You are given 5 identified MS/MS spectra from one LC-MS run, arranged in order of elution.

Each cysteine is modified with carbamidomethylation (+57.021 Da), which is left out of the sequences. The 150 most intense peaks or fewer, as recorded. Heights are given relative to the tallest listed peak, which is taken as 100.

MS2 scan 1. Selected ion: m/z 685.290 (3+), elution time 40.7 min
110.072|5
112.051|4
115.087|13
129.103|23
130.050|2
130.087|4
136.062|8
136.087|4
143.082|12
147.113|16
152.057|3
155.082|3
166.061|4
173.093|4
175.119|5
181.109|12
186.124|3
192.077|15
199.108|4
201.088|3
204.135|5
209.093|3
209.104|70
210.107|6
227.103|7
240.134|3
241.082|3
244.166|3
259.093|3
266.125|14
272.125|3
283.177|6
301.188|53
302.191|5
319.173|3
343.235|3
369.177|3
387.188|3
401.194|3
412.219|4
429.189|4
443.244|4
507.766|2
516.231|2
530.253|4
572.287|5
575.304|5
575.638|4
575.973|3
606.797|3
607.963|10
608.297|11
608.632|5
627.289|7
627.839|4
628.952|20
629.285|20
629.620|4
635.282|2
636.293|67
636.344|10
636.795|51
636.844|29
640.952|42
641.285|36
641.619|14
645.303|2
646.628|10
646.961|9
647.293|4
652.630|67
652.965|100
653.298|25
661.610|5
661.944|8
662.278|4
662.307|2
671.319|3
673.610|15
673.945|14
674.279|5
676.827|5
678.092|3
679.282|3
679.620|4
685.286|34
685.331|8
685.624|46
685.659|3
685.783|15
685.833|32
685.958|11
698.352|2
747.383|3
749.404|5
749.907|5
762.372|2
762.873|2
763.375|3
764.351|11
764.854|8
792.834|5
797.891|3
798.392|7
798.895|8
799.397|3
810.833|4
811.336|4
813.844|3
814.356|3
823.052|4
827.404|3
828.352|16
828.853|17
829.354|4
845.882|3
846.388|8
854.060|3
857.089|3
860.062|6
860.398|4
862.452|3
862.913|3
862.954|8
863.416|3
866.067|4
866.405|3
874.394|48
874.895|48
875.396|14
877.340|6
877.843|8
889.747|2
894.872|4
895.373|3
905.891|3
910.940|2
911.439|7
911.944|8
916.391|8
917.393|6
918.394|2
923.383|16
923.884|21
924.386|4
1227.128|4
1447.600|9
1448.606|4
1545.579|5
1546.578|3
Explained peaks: imm H = 110.072 | y(1)-H2O = 129.103 | y(1)-NH3 = 130.087 | y(1) = 147.113 | a(2) = 181.109 | y(2)-H2O = 186.124 | y(2) = 204.135 | b(2) = 209.104 | b(2) 13C = 210.107 | b(3) = 266.125 | y(3)-H2O = 283.177 | y(3) = 301.188 | y(3) 13C = 302.191 | a(4) = 401.194 | y(4)-H2O = 412.219 | b(4) = 429.189 | y(8) 2+ = 443.244 | y(9) 2+ = 507.766 | y(10) 2+ = 572.287 | y(11)-H3PO4 2+ = 606.797 | p-H3PO4 3+ = 652.630 | p-H3PO4 3+ 13C = 652.965 | p-H3PO4 3+ 13C2 = 653.298 | y(17) 3+ = 661.610 | y(17) 3+ 13C = 661.944 | y(17) 3+ 13C2 = 662.278 | y(12)-H3PO4 2+ = 671.319 | p-H2O 3+ = 679.282 | p-NH3 3+ = 679.620 | p 3+ = 685.286 | p 3+ 13C = 685.624 | y(14)-H3PO4 2+ = 764.351 | y(14)-H3PO4 2+ 13C = 764.854 | b(15)-H3PO4 2+ = 828.352 | b(15)-H3PO4 2+ 13C = 828.853 | b(15)-H3PO4 2+ 13C2 = 829.354 | y(15)-H3PO4 2+ = 845.882 | y(16)-H3PO4 2+ = 874.394 | y(16)-H3PO4 2+ 13C = 874.895 | y(16)-H3PO4 2+ 13C2 = 875.396 | b(15) 2+ = 877.340 | b(15) 2+ 13C = 877.843 | y(15) 2+ = 894.872 | y(15) 2+ 13C = 895.373 | y(16) 2+ = 923.383 | y(16) 2+ 13C = 923.884 | y(16) 2+ 13C2 = 924.386
First choice: AHGYGEES[Phospho]EEERGLEPGK 99%
Modifications: phosphorylation on S8; Formula: C82H125N24O36P; Share of listed intensity explained: 50%; Bonds covered: 10 of 17

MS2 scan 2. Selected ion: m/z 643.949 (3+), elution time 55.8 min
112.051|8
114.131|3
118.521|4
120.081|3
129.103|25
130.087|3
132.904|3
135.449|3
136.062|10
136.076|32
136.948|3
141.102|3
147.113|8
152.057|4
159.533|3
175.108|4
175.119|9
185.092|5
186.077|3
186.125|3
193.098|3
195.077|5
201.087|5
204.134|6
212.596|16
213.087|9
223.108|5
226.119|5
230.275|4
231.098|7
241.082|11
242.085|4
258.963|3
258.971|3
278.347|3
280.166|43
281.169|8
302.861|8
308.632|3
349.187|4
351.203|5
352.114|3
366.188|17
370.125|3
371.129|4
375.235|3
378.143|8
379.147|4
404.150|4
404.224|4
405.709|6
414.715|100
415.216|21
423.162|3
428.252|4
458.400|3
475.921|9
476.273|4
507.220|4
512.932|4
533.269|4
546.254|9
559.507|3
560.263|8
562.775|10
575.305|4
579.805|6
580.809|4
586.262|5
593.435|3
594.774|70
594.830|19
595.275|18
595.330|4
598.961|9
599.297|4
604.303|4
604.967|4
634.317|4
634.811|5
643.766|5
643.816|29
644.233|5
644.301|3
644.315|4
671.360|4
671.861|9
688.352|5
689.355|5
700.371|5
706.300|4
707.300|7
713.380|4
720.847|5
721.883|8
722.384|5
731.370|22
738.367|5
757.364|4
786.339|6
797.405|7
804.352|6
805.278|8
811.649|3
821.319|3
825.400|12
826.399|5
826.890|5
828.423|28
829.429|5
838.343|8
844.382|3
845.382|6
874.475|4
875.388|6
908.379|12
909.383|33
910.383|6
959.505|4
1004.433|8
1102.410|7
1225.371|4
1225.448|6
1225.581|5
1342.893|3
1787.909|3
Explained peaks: y(1) = 175.119 | y(7) 2+ = 366.188 | y(4) = 404.224 | y(8)-H2O 2+ = 405.709 | y(8) 2+ = 414.715 | y(8) 2+ 13C = 415.216 | y(5) = 533.269 | y(6) = 634.317 | y(7) = 731.370 | b(9)-H3PO4 = 804.352 | y(8) = 828.423 | y(8) 13C = 829.429 | b(10)-H3PO4 = 875.388 | b(11)-H3PO4 = 1004.433 | b(11) = 1102.410 | y(13)-H3PO4 = 1225.581
First choice: EPAPPN[Deamidated]GS[Phospho]AAEPPTEAASR 90%
Modifications: deamidation on N6 and phosphorylation on S8; Formula: C77H121N22O34P; Share of listed intensity explained: 24%; Bonds covered: 6 of 18

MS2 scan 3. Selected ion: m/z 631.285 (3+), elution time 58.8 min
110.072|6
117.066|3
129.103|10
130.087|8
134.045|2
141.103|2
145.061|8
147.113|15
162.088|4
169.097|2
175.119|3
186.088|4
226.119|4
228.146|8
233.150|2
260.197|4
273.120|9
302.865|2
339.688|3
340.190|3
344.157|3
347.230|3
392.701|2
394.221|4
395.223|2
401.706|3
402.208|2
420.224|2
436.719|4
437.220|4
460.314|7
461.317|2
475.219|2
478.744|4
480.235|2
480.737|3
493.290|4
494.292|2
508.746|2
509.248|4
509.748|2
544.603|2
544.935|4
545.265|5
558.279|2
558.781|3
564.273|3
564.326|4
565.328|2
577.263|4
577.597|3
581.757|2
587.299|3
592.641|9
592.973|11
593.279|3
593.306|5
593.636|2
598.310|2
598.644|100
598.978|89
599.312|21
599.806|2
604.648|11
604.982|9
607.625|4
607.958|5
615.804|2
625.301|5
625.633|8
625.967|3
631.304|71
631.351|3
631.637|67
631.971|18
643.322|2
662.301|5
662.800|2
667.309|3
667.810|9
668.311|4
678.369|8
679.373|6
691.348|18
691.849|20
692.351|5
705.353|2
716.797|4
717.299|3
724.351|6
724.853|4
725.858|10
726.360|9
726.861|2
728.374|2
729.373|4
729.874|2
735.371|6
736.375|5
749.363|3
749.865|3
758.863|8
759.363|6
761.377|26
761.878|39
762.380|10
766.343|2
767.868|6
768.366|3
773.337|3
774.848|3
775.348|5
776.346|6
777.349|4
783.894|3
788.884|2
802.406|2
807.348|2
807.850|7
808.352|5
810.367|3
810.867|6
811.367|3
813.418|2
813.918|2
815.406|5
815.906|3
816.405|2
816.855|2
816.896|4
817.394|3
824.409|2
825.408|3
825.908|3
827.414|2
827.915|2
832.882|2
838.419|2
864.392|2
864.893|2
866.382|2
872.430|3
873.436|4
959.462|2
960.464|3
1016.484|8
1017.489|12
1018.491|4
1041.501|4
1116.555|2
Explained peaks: a(2) = 117.066 | y(1) = 134.045 | b(2) = 145.061 | b(3) = 273.120 | b(4) = 344.157 | y(4) = 475.219 | y(12) 2+ = 691.348 | y(12) 2+ 13C = 691.849 | y(12) 2+ 13C2 = 692.351 | y(13)-H3PO4 2+ = 725.858 | y(13)-H3PO4 2+ 13C = 726.360 | y(13)-H3PO4 2+ 13C2 = 726.861 | y(6) = 728.374 | y(14)-H3PO4 2+ = 761.377 | y(14)-H3PO4 2+ 13C = 761.878 | y(14)-H3PO4 2+ 13C2 = 762.380 | y(13) 2+ = 774.848 | y(13) 2+ 13C = 775.348 | y(14) 2+ = 810.367 | y(14) 2+ 13C = 810.867 | y(14) 2+ 13C2 = 811.367 | y(7) = 815.406 | y(7) 13C = 816.405 | y(15)-H3PO4 2+ = 825.408 | y(15)-H3PO4 2+ 13C = 825.908 | y(9) = 1041.501
First choice: SGQAS[Phospho]PSRPESPRPPFD 99%
Modifications: phosphorylation on S5; Formula: C77H119N24O30P; Share of listed intensity explained: 19%; Bonds covered: 9 of 16

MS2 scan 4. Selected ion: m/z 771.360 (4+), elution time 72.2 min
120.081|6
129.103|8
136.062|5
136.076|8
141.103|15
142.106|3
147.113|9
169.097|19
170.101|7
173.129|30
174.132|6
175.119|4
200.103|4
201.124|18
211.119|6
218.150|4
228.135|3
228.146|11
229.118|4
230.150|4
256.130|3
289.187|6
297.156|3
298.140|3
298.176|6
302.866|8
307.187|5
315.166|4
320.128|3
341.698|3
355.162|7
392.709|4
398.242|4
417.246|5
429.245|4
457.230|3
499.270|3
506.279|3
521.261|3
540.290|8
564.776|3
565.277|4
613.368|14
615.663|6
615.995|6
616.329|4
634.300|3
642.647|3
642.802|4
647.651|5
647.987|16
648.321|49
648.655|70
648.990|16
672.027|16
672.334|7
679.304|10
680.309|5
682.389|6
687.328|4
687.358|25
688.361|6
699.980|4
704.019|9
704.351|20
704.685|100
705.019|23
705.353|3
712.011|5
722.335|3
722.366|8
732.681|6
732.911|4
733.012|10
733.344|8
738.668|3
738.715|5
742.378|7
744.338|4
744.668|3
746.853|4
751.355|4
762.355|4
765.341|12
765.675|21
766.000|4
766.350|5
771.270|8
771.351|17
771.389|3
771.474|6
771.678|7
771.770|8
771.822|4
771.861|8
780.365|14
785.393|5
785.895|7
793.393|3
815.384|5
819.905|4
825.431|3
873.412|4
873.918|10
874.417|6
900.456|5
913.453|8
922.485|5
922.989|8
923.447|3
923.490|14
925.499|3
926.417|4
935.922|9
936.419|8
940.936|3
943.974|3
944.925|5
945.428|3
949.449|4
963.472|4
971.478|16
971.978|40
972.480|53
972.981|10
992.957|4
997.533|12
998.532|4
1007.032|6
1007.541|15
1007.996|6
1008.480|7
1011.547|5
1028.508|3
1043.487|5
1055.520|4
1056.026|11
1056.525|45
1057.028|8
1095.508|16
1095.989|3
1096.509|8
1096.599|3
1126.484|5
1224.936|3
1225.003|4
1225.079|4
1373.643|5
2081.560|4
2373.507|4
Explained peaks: imm F = 120.081 | y(1)-H2O = 129.103 | y(1) = 147.113 | y(2)-NH3 = 201.124 | b(2)-NH3 = 211.119 | y(2) = 218.150 | b(2) = 228.146 | y(3) = 289.187 | y(6) 2+ = 307.187 | y(7)-H3PO4 2+ = 341.698 | int. PEQ = 355.162 | b(7) 2+ = 392.709 | y(8)-H3PO4 2+ = 398.242 | y(4) = 417.246 | b(8) 2+ = 457.230 | y(10)-H3PO4 2+ = 499.270 | b(9) 2+ = 521.261 | b(5) = 540.290 | b(10) 2+ = 564.776 | b(10) 2+ 13C = 565.277 | y(6) = 613.368 | b(12)-H2O 2+ = 642.802 | y(7)-H3PO4 = 682.389 | b(13) 2+ = 687.328 | b(6) = 687.358 | b(6) 13C = 688.361 | y(15)-H3PO4 2+ = 742.378 | b(14) 2+ = 751.355 | y(7)-H2O = 762.355 | y(7) = 780.365 | b(15) 2+ = 815.384 | b(8) = 913.453 | b(18)-H2O 2+ = 935.922 | b(18)-H2O 2+ 13C = 936.419 | b(18) 2+ = 944.925 | b(18) 2+ 13C = 945.428 | y(10)-H3PO4 = 997.533 | y(10)-H3PO4 13C = 998.532 | y(9) = 1008.480 | y(10) = 1095.508 | y(10) 13C = 1096.509 | y(11)-H3PO4 = 1096.599 | b(13) = 1373.643
First choice: ARPSQFPEQSSSAQQN[Deamidated]GSVSDIS[Phospho]PVQAAK 90%
Modifications: deamidation on N16 and phosphorylation on S23; Formula: C125H201N38O51P; Share of listed intensity explained: 22%; Bonds covered: 19 of 28

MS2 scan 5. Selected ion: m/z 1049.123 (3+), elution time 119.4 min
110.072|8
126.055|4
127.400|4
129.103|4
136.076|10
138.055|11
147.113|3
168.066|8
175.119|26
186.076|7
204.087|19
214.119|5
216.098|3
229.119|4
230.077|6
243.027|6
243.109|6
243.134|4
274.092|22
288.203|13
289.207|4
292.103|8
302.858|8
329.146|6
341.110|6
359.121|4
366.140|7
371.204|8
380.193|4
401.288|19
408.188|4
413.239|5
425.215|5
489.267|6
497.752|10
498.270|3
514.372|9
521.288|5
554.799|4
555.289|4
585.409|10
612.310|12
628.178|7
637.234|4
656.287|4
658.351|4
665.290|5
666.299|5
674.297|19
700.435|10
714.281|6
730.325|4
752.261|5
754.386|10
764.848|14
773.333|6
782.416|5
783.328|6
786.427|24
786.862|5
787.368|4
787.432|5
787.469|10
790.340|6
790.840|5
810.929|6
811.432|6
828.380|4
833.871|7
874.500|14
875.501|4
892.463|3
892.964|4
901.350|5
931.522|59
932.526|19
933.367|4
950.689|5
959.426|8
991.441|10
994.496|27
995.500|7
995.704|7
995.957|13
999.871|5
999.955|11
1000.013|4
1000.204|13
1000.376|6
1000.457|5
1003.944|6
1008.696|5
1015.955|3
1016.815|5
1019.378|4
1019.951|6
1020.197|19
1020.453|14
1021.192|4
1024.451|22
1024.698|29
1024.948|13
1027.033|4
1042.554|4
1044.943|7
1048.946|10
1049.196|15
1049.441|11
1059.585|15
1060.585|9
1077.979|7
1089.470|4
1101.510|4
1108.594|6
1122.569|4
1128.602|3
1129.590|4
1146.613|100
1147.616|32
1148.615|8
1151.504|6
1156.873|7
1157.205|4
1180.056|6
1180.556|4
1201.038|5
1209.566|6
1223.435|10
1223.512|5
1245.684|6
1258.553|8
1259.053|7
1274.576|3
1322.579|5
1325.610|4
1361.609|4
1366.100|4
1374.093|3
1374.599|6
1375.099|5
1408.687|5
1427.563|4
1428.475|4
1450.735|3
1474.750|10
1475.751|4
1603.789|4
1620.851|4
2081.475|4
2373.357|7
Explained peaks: y(1) = 175.119 | b(2) = 243.109 | y(2) = 288.203 | y(2) 13C = 289.207 | int. DNV = 329.146 | int. NDE-H2O = 341.110 | int. NDE = 359.121 | y(3) = 401.288 | int. DALL = 413.239 | b(4)-H3PO4 = 425.215 | y(4) = 514.372 | y(10)-H2O 2+ = 521.288 | y(5) = 585.409 | b(5) = 637.234 | y(6) = 700.435 | b(6) = 752.261 | b(7)-H3PO4 = 783.328 | y(7) = 787.469 | y(8) = 874.500 | y(8) 13C = 875.501 | y(9) = 931.522 | y(9) 13C = 932.526 | y(10)-NH3 = 1042.554 | y(10) = 1059.585 | y(10) 13C = 1060.585 | y(11)-H2O = 1128.602 | y(11)-NH3 = 1129.590 | y(11) = 1146.613 | y(11) 13C = 1147.616 | y(11) 13C2 = 1148.615 | y(12) = 1245.684 | b(12) = 1428.475 | y(14) = 1474.750 | y(14) 13C = 1475.751 | y(15) = 1603.789
First choice: QNS[Phospho]LNDEGCQSDLEDNVSQGSSDALLLR isolated at M+1 98%
Modifications: phosphorylation on S3; Formula: C121H199N38O56PS; Share of listed intensity explained: 35%; Bonds covered: 18 of 27

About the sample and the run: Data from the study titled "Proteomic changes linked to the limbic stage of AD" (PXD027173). Source species: Homo sapiens. Recorded for this sample: material: brain tissue, entorhinal cortex; clinical group: Alzheimer's disease (Braak stage III-IV); extract: Fe(III)-IMAC phosphopeptide enrichment. Peptides were produced with trypsin as the protease. The measurements used Q Exactive HF as the mass spectrometer and HCD for fragmentation.